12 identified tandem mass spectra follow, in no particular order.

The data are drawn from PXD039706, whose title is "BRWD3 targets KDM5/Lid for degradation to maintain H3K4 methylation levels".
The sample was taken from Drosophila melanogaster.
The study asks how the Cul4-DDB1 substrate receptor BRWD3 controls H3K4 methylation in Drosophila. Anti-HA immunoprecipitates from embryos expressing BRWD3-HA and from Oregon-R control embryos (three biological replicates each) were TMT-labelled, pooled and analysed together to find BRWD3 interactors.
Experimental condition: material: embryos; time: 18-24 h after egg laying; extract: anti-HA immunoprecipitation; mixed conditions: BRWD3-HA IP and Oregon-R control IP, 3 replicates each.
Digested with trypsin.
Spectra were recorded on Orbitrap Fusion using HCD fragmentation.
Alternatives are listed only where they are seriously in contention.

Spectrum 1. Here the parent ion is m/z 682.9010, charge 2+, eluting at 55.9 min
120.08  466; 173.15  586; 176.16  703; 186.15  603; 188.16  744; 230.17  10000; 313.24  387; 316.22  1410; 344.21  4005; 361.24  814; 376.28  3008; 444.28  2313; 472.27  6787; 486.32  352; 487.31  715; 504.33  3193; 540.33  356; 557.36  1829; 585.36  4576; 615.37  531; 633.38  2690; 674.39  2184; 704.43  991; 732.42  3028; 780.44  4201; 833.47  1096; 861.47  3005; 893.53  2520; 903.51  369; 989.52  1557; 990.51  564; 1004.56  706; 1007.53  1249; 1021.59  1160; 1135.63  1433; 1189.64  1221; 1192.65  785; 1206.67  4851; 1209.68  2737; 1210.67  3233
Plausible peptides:
1. [TMT6plex]-NQLFQ[Deamidated]QK[TMT6plex] 0.99
Calculated monoisotopic mass: 1363.7865 Da
Bonds covered: 6 of 6
Explained peaks: immonium F at 120.08, intact tag at 230.17, a1+ at 316.22, b1+ at 344.21, y1+ at 376.28, a2+ at 444.28, b2+ at 472.27, y2-H2O+ at 486.32, y2-NH3+ at 487.31, y2+ at 504.33, a3+ at 557.36, b3+ at 585.36, y3-H2O+ at 615.37, y3+ at 633.38, p-NH3++ at 674.39, a4+ at 704.43, b4+ at 732.42, y4+ at 780.44, a5+ at 833.47, b5+ at 861.47, y5+ at 893.53, b6+ at 989.52, y6-NH3+ at 1004.56, y6+ at 1021.59

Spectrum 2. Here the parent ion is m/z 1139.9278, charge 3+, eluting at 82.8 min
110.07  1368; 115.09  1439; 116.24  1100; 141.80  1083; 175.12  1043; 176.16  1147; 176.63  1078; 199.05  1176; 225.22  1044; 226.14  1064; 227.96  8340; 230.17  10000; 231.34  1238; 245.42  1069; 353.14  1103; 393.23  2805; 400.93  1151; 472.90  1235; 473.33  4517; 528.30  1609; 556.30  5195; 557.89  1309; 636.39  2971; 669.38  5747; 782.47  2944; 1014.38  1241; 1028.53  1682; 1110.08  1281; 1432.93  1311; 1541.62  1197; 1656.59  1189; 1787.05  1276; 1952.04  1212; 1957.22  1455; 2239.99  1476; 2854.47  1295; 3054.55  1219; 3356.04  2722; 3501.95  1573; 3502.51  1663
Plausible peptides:
1. [TMT6plex]-YYLLPEEYK[TMT6plex]PYADDGLGYGDYPK[TMT6plex] as its M+1 isotope 0.90
Calculated monoisotopic mass: 3415.7473 Da
Bonds covered: 8 of 22
Explained peaks: intact tag at 230.17, b1+ at 393.23, y2+ at 473.33, a2+ at 528.30, b2+ at 556.30, y3+ at 636.39, b3+ at 669.38, b4+ at 782.47, y7+ at 1028.53, b14++ at 1110.08

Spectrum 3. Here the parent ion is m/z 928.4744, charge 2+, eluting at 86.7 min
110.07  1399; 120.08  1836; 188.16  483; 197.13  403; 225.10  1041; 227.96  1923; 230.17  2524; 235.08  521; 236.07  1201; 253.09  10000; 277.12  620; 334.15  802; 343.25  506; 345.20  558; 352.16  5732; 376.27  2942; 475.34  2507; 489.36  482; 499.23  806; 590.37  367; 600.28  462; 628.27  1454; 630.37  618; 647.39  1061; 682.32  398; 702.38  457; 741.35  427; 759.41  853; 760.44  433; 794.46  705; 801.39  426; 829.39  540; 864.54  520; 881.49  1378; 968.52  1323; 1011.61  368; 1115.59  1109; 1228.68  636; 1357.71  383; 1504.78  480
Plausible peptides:
1. DHVFEIFSSFGDVK[TMT6plex] 0.99
Calculated monoisotopic mass: 1854.9355 Da
Bonds covered: 12 of 13
Explained peaks: immonium H at 110.07, immonium F at 120.08, a2+ at 225.10, intact tag at 230.17, b2-H2O+ at 235.08, b2+ at 253.09, internal FE at 277.12, b3-H2O+ at 334.15, b3+ at 352.16, y1+ at 376.27, y2+ at 475.34, b4+ at 499.23, y3+ at 590.37, a5+ at 600.28, b5+ at 628.27, y4-NH3+ at 630.37, y4+ at 647.39, b6+ at 741.35, y5+ at 794.46, y6+ at 881.49, y7+ at 968.52, y8+ at 1115.59, y9+ at 1228.68, y10+ at 1357.71, y11+ at 1504.78

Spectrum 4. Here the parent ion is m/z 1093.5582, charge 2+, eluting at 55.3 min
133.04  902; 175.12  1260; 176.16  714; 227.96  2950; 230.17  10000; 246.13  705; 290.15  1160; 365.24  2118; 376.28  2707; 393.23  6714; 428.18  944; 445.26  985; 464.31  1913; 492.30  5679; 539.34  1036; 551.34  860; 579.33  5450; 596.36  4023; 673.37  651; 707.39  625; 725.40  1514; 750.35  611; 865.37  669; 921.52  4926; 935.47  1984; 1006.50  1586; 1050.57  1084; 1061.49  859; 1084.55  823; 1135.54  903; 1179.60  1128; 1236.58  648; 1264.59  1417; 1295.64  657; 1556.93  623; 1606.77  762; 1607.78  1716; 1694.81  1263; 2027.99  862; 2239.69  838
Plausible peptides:
1. [TMT6plex]-YVSPSQDEEPVEGYK[TMT6plex] as its M+1 isotope 0.99
Calculated monoisotopic mass: 2184.0992 Da
Bonds covered: 10 of 14
Explained peaks: intact tag at 230.17, a1+ at 365.24, y1+ at 376.28, b1+ at 393.23, internal PSQD at 428.18, a2+ at 464.31, b2+ at 492.30, y2+ at 539.34, a3+ at 551.34, b3+ at 579.33, y3+ at 596.36, y4-H2O+ at 707.39, y4+ at 725.40, y6+ at 921.52, b7+ at 1006.50, y7+ at 1050.57, p-NH3++ at 1084.55, b8+ at 1135.54, y8+ at 1179.60, a9+ at 1236.58, b9+ at 1264.59, y12+ at 1606.77, y12+ M+1 at 1607.78

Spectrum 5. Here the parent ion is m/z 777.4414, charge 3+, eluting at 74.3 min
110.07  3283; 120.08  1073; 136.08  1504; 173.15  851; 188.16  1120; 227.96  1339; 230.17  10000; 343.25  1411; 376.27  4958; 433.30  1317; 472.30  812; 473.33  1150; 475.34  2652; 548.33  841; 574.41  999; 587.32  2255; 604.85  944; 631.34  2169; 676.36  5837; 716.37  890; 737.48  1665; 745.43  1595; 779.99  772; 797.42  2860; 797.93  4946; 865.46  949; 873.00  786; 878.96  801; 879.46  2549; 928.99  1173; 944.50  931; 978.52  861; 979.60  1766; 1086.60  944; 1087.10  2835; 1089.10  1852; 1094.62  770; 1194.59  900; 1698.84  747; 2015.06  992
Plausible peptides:
1. [TMT6plex]-LEDQ[Deamidated]K[TMT6plex]YDLEYVVK[TMT6plex] 0.99
Calculated monoisotopic mass: 2329.3026 Da
Bonds covered: 10 of 12
Explained peaks: immonium Y at 136.08, intact tag at 230.17, b1+ at 343.25, y1+ at 376.27, b2+ at 472.30, y2+ at 475.34, y3+ at 574.41, b3+ at 587.32, b7++ at 676.36, b4+ at 716.37, y4+ at 737.48, b9++ at 797.42, b9++ M+1 at 797.93, b10++ at 878.96, y6+ at 979.60, y7+ at 1094.62

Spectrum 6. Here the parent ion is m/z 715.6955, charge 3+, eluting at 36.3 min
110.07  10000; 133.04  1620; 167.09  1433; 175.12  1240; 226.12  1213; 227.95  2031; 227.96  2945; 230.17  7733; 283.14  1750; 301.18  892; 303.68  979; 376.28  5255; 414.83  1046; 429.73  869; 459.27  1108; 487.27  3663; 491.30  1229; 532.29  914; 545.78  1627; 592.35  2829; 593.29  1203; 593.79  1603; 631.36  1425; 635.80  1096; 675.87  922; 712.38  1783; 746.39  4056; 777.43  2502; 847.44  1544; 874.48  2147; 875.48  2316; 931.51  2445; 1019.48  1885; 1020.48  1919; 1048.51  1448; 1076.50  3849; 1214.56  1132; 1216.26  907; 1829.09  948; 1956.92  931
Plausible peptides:
1. [TMT6plex]-SQSVDTGN[Deamidated]GHGPGQTDK[TMT6plex] as its M+1 isotope 0.90
Calculated monoisotopic mass: 2143.0547 Da
Bonds covered: 12 of 16
Explained peaks: immonium H at 110.07, intact tag at 230.17, internal PGQ at 283.14, y1+ at 376.28, y2+ at 491.30, b3+ at 532.29, y3+ at 592.35, b4+ at 631.36, b11++ at 635.80, b5+ at 746.39, y5+ at 777.43, b6+ at 847.44, y6+ at 874.48, y6+ M+1 at 875.48, y7+ at 931.51, b8+ at 1019.48, b8+ M+1 at 1020.48, a9+ at 1048.51, b9+ at 1076.50

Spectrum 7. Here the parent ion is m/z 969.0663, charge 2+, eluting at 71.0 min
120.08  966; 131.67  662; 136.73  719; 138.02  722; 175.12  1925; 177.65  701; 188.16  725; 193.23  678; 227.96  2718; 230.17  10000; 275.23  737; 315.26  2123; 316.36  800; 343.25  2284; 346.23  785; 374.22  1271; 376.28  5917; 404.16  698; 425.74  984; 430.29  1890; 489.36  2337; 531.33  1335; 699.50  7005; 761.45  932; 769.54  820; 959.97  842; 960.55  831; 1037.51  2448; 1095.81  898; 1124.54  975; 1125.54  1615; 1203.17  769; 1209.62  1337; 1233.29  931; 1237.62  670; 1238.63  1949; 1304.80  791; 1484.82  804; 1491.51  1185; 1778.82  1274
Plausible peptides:
1. [TMT6plex]-ISTYNNDSLPIIK[TMT6plex] as its M+1 isotope 0.99
Calculated monoisotopic mass: 1935.1083 Da
Bonds covered: 8 of 12
Explained peaks: intact tag at 230.17, a1+ at 315.26, b1+ at 343.25, y1+ at 376.28, b2+ at 430.29, y2+ at 489.36, b3+ at 531.33, y4+ at 699.50, b7+ at 1037.51, b8+ at 1124.54, b8+ M+1 at 1125.54, a9+ at 1209.62, b9+ at 1237.62, b9+ M+1 at 1238.63

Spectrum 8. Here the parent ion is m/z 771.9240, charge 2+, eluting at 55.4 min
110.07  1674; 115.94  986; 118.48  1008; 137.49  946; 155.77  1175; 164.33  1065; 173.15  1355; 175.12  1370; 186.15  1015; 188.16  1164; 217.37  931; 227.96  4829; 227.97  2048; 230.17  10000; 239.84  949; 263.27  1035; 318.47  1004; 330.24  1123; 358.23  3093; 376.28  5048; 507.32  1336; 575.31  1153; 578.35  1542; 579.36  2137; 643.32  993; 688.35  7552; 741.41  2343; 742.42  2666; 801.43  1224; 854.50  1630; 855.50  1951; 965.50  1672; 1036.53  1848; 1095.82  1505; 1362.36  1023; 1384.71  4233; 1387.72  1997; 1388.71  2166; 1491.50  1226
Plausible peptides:
1. [TMT6plex]-QTNDIYAMK[TMT6plex] as its M+1 isotope 0.99
Calculated monoisotopic mass: 1540.8325 Da
Bonds covered: 6 of 8
Explained peaks: intact tag at 230.17, a1+ at 330.24, b1+ at 358.23, y1+ at 376.28, y2+ at 507.32, y3+ at 578.35, y3+ M+1 at 579.36, b4+ at 688.35, y4+ at 741.41, y4+ M+1 at 742.42, b5+ at 801.43, y5+ at 854.50, y5+ M+1 at 855.50

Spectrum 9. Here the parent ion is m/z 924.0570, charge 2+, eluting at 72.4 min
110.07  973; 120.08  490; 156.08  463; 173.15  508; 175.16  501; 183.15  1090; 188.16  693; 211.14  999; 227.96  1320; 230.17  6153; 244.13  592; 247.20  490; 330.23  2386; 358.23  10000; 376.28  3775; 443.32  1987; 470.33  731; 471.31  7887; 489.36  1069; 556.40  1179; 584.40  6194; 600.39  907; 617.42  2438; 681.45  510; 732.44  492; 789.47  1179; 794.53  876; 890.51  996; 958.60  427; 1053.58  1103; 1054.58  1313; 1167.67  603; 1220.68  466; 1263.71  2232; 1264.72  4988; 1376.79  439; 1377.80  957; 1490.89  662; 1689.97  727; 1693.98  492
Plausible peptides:
1. [TMT6plex]-QILPIYTGDQIK[TMT6plex] 0.99
Calculated monoisotopic mass: 1846.0970 Da
Bonds covered: 11 of 11
Termini: one end was not made by the enzyme
Explained peaks: internal LP-CO at 183.15, internal LP at 211.14, intact tag at 230.17, a1+ at 330.23, b1+ at 358.23, y1+ at 376.28, a2+ at 443.32, b2+ at 471.31, y2+ at 489.36, a3+ at 556.40, b3+ at 584.40, y3-NH3+ at 600.39, y3+ at 617.42, b4+ at 681.45, y4+ at 732.44, y5+ at 789.47, b5+ at 794.53, y6+ at 890.51, y7+ at 1053.58, y7+ M+1 at 1054.58, y9+ at 1263.71, y10+ at 1376.79

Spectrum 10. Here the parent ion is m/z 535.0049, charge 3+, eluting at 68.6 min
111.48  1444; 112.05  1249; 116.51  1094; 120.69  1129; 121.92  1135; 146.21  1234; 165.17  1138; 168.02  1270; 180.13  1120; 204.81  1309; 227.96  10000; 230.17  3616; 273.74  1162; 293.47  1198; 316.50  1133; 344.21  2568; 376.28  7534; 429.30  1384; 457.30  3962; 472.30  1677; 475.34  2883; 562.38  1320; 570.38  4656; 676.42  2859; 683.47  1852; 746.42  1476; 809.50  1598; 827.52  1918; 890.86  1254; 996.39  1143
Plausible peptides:
1. [TMT6plex]-NIILSGVNSVK[TMT6plex] as its M+1 isotope 0.99
Calculated monoisotopic mass: 1600.9918 Da
Bonds covered: 9 of 10
Explained peaks: y1-NH3++ at 180.13, intact tag at 230.17, b1+ at 344.21, y1+ at 376.28, a2+ at 429.30, b2+ at 457.30, y2+ at 475.34, y3+ at 562.38, b3+ at 570.38, y4+ at 676.42, b4+ at 683.47, b6-H2O+ at 809.50, b6+ at 827.52

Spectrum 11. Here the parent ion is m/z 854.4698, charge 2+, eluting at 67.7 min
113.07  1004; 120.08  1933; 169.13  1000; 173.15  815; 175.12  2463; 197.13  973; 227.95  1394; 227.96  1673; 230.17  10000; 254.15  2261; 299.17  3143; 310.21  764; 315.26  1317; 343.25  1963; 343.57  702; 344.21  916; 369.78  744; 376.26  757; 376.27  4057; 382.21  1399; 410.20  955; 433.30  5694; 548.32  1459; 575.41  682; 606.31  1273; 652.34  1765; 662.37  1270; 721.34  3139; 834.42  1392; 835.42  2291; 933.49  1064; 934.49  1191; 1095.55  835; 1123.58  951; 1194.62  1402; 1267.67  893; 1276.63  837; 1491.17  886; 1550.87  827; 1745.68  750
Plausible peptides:
1. [TMT6plex]-NFDDLVINN[Deamidated]GK[TMT6plex] 0.90
Calculated monoisotopic mass: 1706.9245 Da
Bonds covered: 9 of 10
Explained peaks: immonium F at 120.08, intact tag at 230.17, b1+ at 344.21, y1+ at 376.27, y2+ at 433.30, y3+ at 548.32, b3+ at 606.31, y4+ at 662.37, b4+ at 721.34, b5+ at 834.42, b6+ at 933.49, b6+ M+1 at 934.49

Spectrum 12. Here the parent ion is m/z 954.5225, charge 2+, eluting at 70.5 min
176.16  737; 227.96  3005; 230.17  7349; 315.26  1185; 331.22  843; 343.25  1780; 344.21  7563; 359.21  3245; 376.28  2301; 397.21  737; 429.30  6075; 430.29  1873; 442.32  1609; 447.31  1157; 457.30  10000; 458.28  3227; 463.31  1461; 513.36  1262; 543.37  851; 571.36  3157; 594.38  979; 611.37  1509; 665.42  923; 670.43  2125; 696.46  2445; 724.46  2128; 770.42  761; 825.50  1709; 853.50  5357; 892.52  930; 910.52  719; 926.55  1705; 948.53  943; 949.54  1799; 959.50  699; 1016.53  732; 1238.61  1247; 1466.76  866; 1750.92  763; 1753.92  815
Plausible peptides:
1. [TMT6plex]-EVLVC[Carbamidomethyl]EGPEAFAK[TMT6plex] as its M+1 isotope 0.99
Calculated monoisotopic mass: 1906.0276 Da
Bonds covered: 10 of 12
Explained peaks: intact tag at 230.17, a1+ at 331.22, b1+ at 359.21, y1+ at 376.28, y2-H2O+ at 429.30, a2+ at 430.29, y2+ at 447.31, b2+ at 458.28, a3+ at 543.37, b3+ at 571.36, y3+ at 594.38, y4+ at 665.42, b4+ at 670.43, y7+ at 948.53, y7+ M+1 at 949.54, b6+ at 959.50, b7+ at 1016.53